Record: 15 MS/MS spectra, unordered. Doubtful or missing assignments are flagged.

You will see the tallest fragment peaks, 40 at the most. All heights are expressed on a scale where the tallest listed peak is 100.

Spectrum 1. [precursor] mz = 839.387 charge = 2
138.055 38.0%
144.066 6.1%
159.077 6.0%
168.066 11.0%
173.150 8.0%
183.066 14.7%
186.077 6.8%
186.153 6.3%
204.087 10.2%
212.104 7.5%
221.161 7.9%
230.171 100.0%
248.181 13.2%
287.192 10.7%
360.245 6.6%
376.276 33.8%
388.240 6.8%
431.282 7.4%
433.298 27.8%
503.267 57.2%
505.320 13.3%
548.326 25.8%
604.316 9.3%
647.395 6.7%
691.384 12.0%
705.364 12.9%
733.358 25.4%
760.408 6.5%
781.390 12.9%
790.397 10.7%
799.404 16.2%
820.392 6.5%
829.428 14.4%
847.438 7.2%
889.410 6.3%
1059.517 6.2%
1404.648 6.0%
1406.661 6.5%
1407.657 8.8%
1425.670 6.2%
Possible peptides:
  (tmt)-GTDTESS(ph)GEEK(tmt)	0.98
PTMs: a TMT 6/10/11-plex tag on the N-terminus, phosphorylation on S7 and a TMT 6/10/11-plex tag on K11; Intensity explained: 54%; Protein: DDB1- and CUL4-associated factor 8 (Dcaf8, Q8N7N5); Protein positions: 67-77; Observed mass: 1676.759 Da
Annotation:
376.28: y1
505.32: y2
691.38: y4
287.19: b1
388.24: b2
503.27: b3
604.32: b4
733.36: b5
820.39: b6
760.41: y5-H3PO4
847.44: y6-H3PO4
889.41: b7-H3PO4
360.25: a2
705.36: a5
790.40: precursor-H3PO4^2
230.17: intact tag

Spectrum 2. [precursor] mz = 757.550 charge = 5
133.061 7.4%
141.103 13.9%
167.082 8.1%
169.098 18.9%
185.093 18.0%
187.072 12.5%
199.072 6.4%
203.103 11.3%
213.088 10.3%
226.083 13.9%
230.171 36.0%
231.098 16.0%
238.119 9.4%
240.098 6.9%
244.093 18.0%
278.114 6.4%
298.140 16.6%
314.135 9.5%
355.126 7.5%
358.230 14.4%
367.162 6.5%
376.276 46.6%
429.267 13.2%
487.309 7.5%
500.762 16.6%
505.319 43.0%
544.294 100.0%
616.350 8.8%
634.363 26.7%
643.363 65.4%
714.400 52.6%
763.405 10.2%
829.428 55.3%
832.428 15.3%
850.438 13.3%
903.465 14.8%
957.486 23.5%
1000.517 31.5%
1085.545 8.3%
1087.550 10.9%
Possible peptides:
  (tmt)-QADVADQQTTELPAENGETENQSPAS(ph)EEEK(tmt)	0.98
PTMs: a TMT 6/10/11-plex tag on the N-terminus, phosphorylation on S26 and a TMT 6/10/11-plex tag on K30; Intensity explained: 90%; Protein: Non-histone chromosomal protein HMG-14 (Hmgn1, P18608); Protein positions: 62-91; Observed mass: 3782.714 Da
Annotation:
376.28: y1
505.32: y2
634.36: y3
763.41: y4
358.23: b1
429.27: b2
544.29: b3
643.36: b4
714.40: b5
829.43: b6
957.49: b7
1085.55: b8
487.31: y2-H2O
616.35: y3-H2O
832.43: y5-H3PO4
903.47: y6-H3PO4
1000.52: y7-H3PO4
500.76: y7-H3PO4^2
1087.55: y8-H3PO4
141.10: int. PA-CO
167.08: int. SP-H2O
169.10: int. PA
185.09: int. SP
187.07: int. AD
203.10: int. TT
213.09: int. TE-H2O
231.10: int. TE
244.09: int. DQ
298.14: int. PAE
230.17: intact tag

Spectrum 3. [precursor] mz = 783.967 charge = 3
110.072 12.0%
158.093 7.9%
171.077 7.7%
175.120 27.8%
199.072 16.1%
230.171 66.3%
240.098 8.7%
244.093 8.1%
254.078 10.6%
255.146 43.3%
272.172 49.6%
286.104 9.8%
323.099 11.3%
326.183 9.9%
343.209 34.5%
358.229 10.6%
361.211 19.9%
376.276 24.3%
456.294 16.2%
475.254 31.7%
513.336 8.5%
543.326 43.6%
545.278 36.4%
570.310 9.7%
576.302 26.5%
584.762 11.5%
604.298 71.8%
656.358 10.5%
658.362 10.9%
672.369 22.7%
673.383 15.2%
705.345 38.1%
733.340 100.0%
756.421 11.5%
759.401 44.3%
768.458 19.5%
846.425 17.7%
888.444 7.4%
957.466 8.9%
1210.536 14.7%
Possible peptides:
  (tmt)-MNEEIS(ph)S(ph)DS(ph)ESESLAPR	0.99
PTMs: a TMT 6/10/11-plex tag on the N-terminus, phosphorylation on S6, phosphorylation on S7 and phosphorylation on S9; Intensity explained: 74%; Protein: U3 small nucleolar RNA-interacting protein 2 (Rrp9, Q91WM3); Protein positions: 45-61; Observed mass: 2348.879 Da
Annotation:
175.12: y1
272.17: y2
343.21: y3
456.29: y4
543.33: y5
672.37: y6
759.40: y7
888.44: y8
361.21: b1
475.25: b2
604.30: b3
733.34: b4
846.43: b5
158.09: y1-NH3
255.15: y2-NH3
326.18: y3-NH3
957.47: y9-H3PO4
576.30: a3
705.35: a4
244.09: int. NE
230.17: intact tag
673.38: y6 13C

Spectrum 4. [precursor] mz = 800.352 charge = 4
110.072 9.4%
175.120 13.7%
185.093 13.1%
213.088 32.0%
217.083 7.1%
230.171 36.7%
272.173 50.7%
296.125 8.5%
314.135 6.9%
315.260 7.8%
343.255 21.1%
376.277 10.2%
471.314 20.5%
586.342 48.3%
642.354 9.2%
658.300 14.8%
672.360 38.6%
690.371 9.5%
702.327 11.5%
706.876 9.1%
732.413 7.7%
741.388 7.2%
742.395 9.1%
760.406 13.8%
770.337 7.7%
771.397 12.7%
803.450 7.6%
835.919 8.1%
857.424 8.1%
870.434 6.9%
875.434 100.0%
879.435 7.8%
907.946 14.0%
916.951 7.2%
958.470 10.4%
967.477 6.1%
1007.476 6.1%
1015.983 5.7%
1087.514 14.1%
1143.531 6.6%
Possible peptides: unknown
Observed mass: 3197.379 Da

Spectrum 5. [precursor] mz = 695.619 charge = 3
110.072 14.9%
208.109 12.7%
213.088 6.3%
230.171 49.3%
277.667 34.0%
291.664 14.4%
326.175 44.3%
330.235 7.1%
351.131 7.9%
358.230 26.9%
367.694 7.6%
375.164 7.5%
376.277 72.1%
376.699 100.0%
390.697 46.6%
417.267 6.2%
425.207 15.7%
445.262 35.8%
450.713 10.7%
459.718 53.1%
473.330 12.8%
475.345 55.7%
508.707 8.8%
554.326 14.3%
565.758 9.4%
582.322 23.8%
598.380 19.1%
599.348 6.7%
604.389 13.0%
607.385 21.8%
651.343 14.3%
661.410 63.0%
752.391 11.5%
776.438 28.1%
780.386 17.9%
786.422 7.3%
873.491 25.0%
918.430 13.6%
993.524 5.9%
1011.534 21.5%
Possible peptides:
  (tmt)-QSHS(ph)ES(ph)S(ph)PDGEVK(tmt)	0.99
PTMs: a TMT 6/10/11-plex tag on the N-terminus, phosphorylation on S4, phosphorylation on S6, phosphorylation on S7 and a TMT 6/10/11-plex tag on K13; Intensity explained: 61%; Protein: Serine/arginine repetitive matrix protein 2 (Srrm2, Q8BTI8); Protein positions: 845-857; Observed mass: 2083.835 Da
Annotation:
376.28: y1
475.35: y2
604.39: y3
661.41: y4
776.44: y5
873.49: y6
358.23: b1
445.26: b2
582.32: b3
291.66: b3^2
375.16: b4^2
651.34: b4-H3PO4
326.18: b4-H3PO4^2
780.39: b5-H3PO4
390.70: b5-H3PO4^2
330.24: a1
417.27: a2
554.33: a3
213.09: int. PD
110.07: imm(H)
230.17: intact tag

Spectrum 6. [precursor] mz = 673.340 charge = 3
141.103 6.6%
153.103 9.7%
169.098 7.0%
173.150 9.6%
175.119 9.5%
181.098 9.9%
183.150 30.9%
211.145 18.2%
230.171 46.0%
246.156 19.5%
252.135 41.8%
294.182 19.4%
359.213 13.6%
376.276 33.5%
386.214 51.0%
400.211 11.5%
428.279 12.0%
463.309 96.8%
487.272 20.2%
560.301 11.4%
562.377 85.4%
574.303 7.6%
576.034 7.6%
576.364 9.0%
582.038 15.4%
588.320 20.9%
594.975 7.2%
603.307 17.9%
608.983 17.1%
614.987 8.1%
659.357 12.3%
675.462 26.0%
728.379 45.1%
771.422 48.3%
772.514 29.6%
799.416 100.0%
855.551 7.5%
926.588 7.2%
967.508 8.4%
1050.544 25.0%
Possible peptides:
  (tmt)-EQTAS(ph)APAT(ph)PLVSK(tmt)	0.99
PTMs: a TMT 6/10/11-plex tag on the N-terminus, phosphorylation on S5, phosphorylation on T9 and a TMT 6/10/11-plex tag on K14; Intensity explained: 64%; Protein: Cordon-bleu protein-like 1 (Cobll1, Q3UMF0); Protein positions: 296-309; Observed mass: 2016.998 Da
Annotation:
376.28: y1
463.31: y2
562.38: y3
675.46: y4
772.51: y5
359.21: b1
487.27: b2
588.32: b3
659.36: b4
855.55: y6-H3PO4
428.28: y6-H3PO4^2
926.59: y7-H3PO4
728.38: b5-H3PO4
799.42: b6-H3PO4
967.51: b8-H3PO4
141.10: int. AP-CO
169.10: int. AP
183.15: int. PL-CO
211.15: int. PL
230.17: intact tag

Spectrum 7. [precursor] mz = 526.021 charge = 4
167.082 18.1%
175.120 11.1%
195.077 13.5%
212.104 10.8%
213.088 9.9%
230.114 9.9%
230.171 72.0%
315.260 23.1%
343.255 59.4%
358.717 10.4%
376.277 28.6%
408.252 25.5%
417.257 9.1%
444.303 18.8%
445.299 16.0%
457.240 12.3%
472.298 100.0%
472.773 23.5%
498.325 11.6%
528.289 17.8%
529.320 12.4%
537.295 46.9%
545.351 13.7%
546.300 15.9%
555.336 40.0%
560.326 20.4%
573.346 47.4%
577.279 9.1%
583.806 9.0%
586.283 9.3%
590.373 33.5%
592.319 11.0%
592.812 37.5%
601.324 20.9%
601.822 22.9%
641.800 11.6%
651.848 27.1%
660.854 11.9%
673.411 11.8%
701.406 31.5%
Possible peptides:
  (tmt)-IETQTQEEVRDS(ph)K(tmt)	0.99
PTMs: a TMT 6/10/11-plex tag on the N-terminus, phosphorylation on S12 and a TMT 6/10/11-plex tag on K13; Intensity explained: 76%; Protein: Secretogranin-2 (Scg2, Q03517); Protein positions: 259-271; Observed mass: 2100.055 Da
Annotation:
376.28: y1
457.24: y5^2
586.28: y7^2
343.26: b1
472.30: b2
573.35: b3
701.41: b4
445.30: y2-H3PO4
560.33: y3-H3PO4
358.72: y4-H3PO4^2
408.25: y5-H3PO4^2
472.77: y6-H3PO4^2
537.30: y7-H3PO4^2
577.28: y7-H2O^2
601.32: y8-H3PO4^2
641.80: y8-NH3^2
651.85: y9-H3PO4^2
555.34: b3-H2O
315.26: a1
444.30: a2
545.35: a3
673.41: a4
212.10: int. TQ-H2O
230.11: int. TQ
230.17: intact tag
601.82: y8-H3PO4^2 13C

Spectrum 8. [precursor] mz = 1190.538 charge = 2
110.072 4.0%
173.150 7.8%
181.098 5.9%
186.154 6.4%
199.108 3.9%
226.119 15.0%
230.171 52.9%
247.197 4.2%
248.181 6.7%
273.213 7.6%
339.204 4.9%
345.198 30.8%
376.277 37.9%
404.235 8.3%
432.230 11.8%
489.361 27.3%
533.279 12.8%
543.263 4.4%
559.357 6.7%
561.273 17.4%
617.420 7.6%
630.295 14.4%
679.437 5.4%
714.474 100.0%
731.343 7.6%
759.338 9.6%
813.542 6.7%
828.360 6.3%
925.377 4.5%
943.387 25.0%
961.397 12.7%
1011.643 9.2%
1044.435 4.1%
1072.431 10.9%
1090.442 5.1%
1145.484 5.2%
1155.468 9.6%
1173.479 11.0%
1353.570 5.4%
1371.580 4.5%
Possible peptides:
  (tmt)-DSES(ph)ESDET(ph)PTVPQLK(tmt)	0.75
  (tmt)-DSESES(ph)DET(ph)PTVPQLK(tmt)	0.20
Too few site-determining ions to place the modification firmly.
Protein: H/ACA ribonucleoprotein complex subunit DKC1 (Dkc1, Q9ESX5); Protein positions: 450-465; Observed mass: 2379.061 Da
Annotation for the leading candidate:
376.28: y1
489.36: y2
617.42: y3
714.47: y4
813.54: y5
1011.64: y7
345.20: b1
432.23: b2
561.27: b3
543.26: b3-H2O
630.30: b4-H3PO4
759.34: b5-H3PO4
961.40: b7-H3PO4
1090.44: b8-H3PO4
404.24: a2
533.28: a3
181.10: int. PT-H2O
199.11: int. PT
226.12: int. PQ
339.20: int. PQL
230.17: intact tag

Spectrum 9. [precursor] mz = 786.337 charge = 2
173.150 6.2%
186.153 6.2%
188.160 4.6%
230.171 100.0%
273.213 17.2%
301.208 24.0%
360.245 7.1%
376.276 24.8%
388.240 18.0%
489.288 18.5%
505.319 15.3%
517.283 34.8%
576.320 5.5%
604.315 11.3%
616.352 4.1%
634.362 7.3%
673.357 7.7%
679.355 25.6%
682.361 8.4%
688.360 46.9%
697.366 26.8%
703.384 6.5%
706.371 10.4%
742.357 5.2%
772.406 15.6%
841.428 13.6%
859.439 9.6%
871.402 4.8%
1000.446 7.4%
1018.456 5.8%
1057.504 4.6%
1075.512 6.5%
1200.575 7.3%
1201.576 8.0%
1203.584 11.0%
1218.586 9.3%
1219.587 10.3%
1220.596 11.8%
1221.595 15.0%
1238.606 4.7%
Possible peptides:
  (tmt)-ASESS(ph)S(ph)EEK(tmt)	0.95
PTMs: a TMT 6/10/11-plex tag on the N-terminus, phosphorylation on S5, phosphorylation on S6 and a TMT 6/10/11-plex tag on K9; Intensity explained: 50%; Protein: Protein SON (Son, Q9QX47); Protein positions: 1804-1812; Observed mass: 1570.659 Da
Annotation:
376.28: y1
505.32: y2
634.36: y3
301.21: b1
388.24: b2
517.28: b3
604.32: b4
616.35: y3-H2O
703.38: y4-H3PO4
273.21: a1
360.25: a2
489.29: a3
576.32: a4
230.17: intact tag

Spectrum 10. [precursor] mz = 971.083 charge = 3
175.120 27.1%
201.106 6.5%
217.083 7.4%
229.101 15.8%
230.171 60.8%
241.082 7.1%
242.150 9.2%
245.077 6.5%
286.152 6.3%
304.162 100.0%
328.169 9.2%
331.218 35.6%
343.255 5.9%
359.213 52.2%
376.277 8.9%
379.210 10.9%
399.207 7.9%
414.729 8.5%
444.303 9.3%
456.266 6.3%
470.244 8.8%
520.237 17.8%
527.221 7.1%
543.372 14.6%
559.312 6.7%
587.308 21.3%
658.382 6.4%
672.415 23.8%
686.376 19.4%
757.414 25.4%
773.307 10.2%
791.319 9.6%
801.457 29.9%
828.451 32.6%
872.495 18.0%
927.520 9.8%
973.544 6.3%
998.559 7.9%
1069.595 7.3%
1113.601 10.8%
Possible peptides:
  (tmt)-EPMVAAVAALTDARDS(ph)DS(ph)SDTDER	0.30
  (tmt)-EPMVAAVAALTDARDS(ph)DSS(ph)DTDER	0.25
  (tmt)-EPMVAAVAALT(ph)DARDSDS(ph)SDTDER	0.20
  (tmt)-EPMVAAVAALT(ph)DARDSDSS(ph)DTDER	0.15
Too few site-determining ions to place the modification firmly.
Protein: Ubiquitin carboxyl-terminal hydrolase 20 (Usp20, Q8C6M1); Protein positions: 249-272; Observed mass: 2910.227 Da
Annotation for the leading candidate:
175.12: y1
304.16: y2
520.24: y4
359.21: b1
456.27: b2
587.31: b3
686.38: b4
757.41: b5
828.45: b6
927.52: b7
998.56: b8
1069.60: b9
286.15: y2-H2O
791.32: y7-H3PO4
331.22: a1
559.31: a3
658.38: a4
201.11: int. PM-CO
217.08: int. TD
229.10: int. PM
242.15: int. VAA
245.08: int. DE
328.17: int. PMV
399.21: int. PMVA
470.24: int. PMVAA
230.17: intact tag

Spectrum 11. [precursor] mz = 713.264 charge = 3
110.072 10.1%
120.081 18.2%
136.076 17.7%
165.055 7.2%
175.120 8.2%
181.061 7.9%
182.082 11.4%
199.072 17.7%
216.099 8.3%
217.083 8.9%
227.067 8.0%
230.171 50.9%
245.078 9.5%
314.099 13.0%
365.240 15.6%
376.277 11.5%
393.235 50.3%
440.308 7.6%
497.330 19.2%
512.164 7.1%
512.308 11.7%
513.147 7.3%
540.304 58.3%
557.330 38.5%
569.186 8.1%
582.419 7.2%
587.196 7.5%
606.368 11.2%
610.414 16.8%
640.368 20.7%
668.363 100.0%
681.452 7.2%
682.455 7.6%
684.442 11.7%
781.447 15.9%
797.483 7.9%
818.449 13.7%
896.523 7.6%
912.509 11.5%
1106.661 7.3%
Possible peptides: unidentified
Observed mass: 2136.770 Da

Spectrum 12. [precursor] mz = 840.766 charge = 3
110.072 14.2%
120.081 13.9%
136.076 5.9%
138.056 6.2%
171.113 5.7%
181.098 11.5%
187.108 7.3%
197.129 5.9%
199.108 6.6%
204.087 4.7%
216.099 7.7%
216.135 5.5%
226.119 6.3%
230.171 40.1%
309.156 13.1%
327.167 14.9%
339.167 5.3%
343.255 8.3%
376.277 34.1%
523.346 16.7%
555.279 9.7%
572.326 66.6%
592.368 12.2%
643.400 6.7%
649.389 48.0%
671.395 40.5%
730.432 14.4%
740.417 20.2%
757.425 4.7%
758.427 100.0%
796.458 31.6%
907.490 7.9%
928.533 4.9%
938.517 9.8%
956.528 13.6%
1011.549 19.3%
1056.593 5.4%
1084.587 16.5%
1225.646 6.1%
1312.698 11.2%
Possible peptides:
  (tmt)-LGGDVSPTQIDVSQFGS(ph)FK(tmt)	0.99
PTMs: a TMT 6/10/11-plex tag on the N-terminus, phosphorylation on S17 and a TMT 6/10/11-plex tag on K19; Intensity explained: 90%; Protein: Microtubule-associated protein 1B (Map1b, P14873); Protein positions: 1492-1510; Observed mass: 2519.276 Da
Annotation:
376.28: y1
523.35: y2
343.26: b1
572.33: b4
671.40: b5
758.43: b6
956.53: b8
1084.59: b9
1312.70: b11
592.37: y3-H3PO4
649.39: y4-H3PO4
796.46: y5-H3PO4
1011.55: y7-H3PO4
1225.65: y9-H3PO4
740.42: b6-H2O
938.52: b8-H2O
643.40: a5
730.43: a6
928.53: a8
1056.59: a9
171.11: int. PT-CO
181.10: int. PT-H2O
187.11: int. VS
199.11: int. PT
216.10: int. SQ
309.16: int. PTQ-H2O
327.17: int. PTQ
555.28: int. PTQID
120.08: imm(F)
230.17: intact tag

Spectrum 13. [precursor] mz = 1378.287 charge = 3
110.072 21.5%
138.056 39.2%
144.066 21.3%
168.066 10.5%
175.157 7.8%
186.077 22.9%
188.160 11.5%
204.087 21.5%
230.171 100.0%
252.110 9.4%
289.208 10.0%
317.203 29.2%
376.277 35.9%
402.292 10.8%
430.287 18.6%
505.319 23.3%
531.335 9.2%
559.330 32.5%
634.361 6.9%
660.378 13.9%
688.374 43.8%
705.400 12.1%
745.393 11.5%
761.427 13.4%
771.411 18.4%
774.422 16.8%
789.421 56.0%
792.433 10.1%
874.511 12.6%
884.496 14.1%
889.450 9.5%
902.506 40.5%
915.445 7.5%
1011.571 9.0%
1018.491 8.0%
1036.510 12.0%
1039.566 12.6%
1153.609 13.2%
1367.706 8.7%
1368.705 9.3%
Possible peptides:
  (tmt)-SLEETLHNVDLS(ph)SDDELPRDEEALEDS(ph)AEEK(tmt)	0.45
  (tmt)-SLEETLHNVDLSS(ph)DDELPRDEEALEDS(ph)AEEK(tmt)	0.35
  (tmt)-SLEETLHNVDLS(ph)S(ph)DDELPRDEEALEDSAEEK(tmt)	0.15
Too few site-determining ions to place the modification firmly.
Protein: Caveolae-associated protein 2 (Cavin2, Q63918); Protein positions: 192-222; Observed mass: 4131.839 Da
Annotation for the leading candidate:
376.28: y1
505.32: y2
634.36: y3
705.40: y4
317.20: b1
430.29: b2
559.33: b3
688.37: b4
789.42: b5
902.51: b6
1039.57: b7
1153.61: b8
1367.71: b10
774.42: y5-H3PO4
889.45: y6-H3PO4
1018.49: y7-H3PO4
771.41: b5-H2O
884.50: b6-H2O
289.21: a1
402.29: a2
531.34: a3
660.38: a4
761.43: a5
874.51: a6
1011.57: a7
252.11: int. HN
110.07: imm(H)
230.17: intact tag
1368.71: b10 13C

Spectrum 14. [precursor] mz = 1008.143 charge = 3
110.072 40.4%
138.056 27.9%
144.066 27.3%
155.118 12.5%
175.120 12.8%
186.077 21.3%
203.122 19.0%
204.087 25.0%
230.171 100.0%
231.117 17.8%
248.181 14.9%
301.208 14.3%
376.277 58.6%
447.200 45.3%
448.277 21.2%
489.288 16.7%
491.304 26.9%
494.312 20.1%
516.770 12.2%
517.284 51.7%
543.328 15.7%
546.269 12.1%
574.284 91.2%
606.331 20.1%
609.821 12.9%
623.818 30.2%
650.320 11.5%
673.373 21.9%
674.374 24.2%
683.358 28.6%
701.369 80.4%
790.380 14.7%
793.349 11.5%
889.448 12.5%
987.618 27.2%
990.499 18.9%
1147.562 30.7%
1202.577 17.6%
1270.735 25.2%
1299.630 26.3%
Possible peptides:
  (tmt)-TGEPSPPHDVLHEPPDTVS(ph)DDDK(tmt)	0.98
PTMs: a TMT 6/10/11-plex tag on the N-terminus, phosphorylation on S19 and a TMT 6/10/11-plex tag on K23; Intensity explained: 69%; Protein: RalA-binding protein 1 (Ralbp1, Q62172); Protein positions: 44-66; Observed mass: 3021.407 Da
Annotation:
376.28: y1
491.30: y2
606.33: y3
517.28: b3
701.37: b5
516.77: b8^2
1147.56: b9
574.28: b9^2
623.82: b10^2
790.38: y5-H3PO4
889.45: y6-H3PO4
990.50: y7-H3PO4
1202.58: y9-H3PO4
1299.63: y10-H3PO4
650.32: y10-H3PO4^2
683.36: b5-H2O
489.29: a3
673.37: a5
447.20: int. PPHD
546.27: int. PPHDV
110.07: imm(H)
230.17: intact tag

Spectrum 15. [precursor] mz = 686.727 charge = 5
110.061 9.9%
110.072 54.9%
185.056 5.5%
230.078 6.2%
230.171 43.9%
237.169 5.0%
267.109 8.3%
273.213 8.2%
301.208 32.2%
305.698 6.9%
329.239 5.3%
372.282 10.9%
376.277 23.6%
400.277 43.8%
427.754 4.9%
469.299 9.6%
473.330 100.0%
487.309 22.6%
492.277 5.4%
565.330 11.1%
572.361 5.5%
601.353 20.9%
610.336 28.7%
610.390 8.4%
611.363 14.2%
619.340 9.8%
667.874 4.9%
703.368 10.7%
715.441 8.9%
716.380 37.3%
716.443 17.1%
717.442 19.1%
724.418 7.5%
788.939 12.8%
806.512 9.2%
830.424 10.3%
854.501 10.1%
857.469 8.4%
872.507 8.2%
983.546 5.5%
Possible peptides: none found
Observed mass: 3428.599 Da

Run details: Sample species: Mus musculus.